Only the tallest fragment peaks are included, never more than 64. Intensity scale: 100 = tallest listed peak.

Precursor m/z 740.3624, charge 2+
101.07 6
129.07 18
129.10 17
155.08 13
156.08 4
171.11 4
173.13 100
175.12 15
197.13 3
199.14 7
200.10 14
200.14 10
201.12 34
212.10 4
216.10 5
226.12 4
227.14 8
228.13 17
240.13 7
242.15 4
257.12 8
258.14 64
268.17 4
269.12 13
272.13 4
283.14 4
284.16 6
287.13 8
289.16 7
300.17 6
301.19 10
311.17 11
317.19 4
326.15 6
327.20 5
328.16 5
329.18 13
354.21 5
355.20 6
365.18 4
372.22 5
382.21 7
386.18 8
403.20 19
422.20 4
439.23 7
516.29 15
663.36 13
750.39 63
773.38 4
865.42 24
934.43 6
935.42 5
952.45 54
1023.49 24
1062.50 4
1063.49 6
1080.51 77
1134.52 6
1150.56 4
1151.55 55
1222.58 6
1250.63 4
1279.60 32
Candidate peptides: {"SIGAAGASDSFINNR": 0.99}
PTMs: none
Elemental formula: C61H98N20O23
Monoisotopic mass: 1478.7114 Da
Precursor mass error: -0.8 ppm
Backbone bonds with an ion: 13 of 14
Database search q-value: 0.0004
Protein match: PEP-CTERM protein-sorting domain-containing protein (A1356_19985, A0AA91D954)
Observed mass: 1478.710 Da
Order taken from the database: S1-I2
Peak identities:
y1 175.12
y2 289.16
y3 403.20
y4 516.29
y5 663.36
y6 750.39
y7 865.42
y8 952.45
y9 1023.49
y10 1080.51
y11 1151.55
y12 1222.58
y13 1279.60
b2 201.12
b3 258.14
b4 329.18
y2-NH3 272.13
y3-NH3 386.18
y8-H2O 934.43
y8-NH3 935.42
y10-H2O 1062.50
y10-NH3 1063.49
y11-NH3 1134.52
b3-H2O 240.13
b4-H2O 311.17
b5-H2O 382.21
b6-H2O 439.23
a2 173.13
a4 301.19
internal GA-CO 101.07
internal GA 129.07
internal IG 171.11
internal GAA 200.10
internal IN-CO 200.14
internal GAS 216.10
internal IN 228.13
internal IGA 242.15
internal GAAG 257.12
internal AGAS 287.13

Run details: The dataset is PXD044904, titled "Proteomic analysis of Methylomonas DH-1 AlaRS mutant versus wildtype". Origin (species): Methylomonas sp. Recorded for this sample: strain: DH-1; material: cells; medium: nitrate mineral salts medium with 20% methane. Proteolysis was carried out with trypsin. Precursors were fragmented using HCD; instrument: Q Exactive Plus.